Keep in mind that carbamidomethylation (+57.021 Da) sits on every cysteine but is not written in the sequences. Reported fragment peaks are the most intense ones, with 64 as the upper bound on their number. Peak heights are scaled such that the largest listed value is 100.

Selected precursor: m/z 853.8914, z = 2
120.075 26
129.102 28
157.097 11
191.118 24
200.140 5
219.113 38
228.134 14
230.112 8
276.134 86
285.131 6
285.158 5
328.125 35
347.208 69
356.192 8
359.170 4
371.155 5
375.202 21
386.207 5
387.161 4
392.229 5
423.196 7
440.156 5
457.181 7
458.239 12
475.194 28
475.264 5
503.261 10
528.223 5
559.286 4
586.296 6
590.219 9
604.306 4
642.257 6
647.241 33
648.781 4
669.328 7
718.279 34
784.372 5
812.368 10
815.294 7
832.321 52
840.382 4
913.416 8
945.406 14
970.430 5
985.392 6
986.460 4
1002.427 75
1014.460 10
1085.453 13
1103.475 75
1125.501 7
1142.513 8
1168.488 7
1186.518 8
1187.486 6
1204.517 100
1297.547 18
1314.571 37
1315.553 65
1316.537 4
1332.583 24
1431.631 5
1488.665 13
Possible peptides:
* FAGVQTTGLNAGDFHGD (confident)
PTMs: none; Molecular formula: C74H107N21O26; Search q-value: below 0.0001; From protein: DCG1 protein (SMACR_06924, A0A8S8ZVU8); Location: 171-187; Taxon: Sordaria macrospora; Peptide ends: one end was not made by the enzyme
Fragment ions: 328.125 = y3 | 475.194 = y4 | 590.219 = y5 | 647.241 = y6 | 718.279 = y7 | 832.321 = y8 | 945.406 = y9 | 1002.427 = y10 | 1103.475 = y11 | 1204.517 = y12 | 1332.583 = y13 | 1488.665 = y15 | 219.113 = b2 | 276.134 = b3 | 375.202 = b4 | 503.261 = b5 | 604.306 = b6 | 457.181 = y4-H2O | 815.294 = y8-NH3 | 985.392 = y10-NH3 | 1186.518 = y12-H2O | 1187.486 = y12-NH3 | 1314.571 = y13-H2O | 1315.553 = y13-NH3 | 586.296 = b6-H2O | 191.118 = a2 | 347.208 = a4 | 475.264 = a5 | 129.102 = internal GV-CO | 157.097 = internal GV | 200.140 = internal VQ-CO | 228.134 = internal VQ | 230.112 = internal QT | 285.158 = internal GVQ | 356.192 = internal AGVQ

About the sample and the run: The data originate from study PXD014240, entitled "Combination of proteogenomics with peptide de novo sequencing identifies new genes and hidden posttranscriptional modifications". Taxon: Sordaria macrospora. Recorded for this sample: strain: R19027 (wild type); genotype: wild type; genome: PRJNA391581; material: mycelium; time: 7 days; medium: BMM liquid medium; method: trypsin digestion, pH 8. Cleaved with trypsin.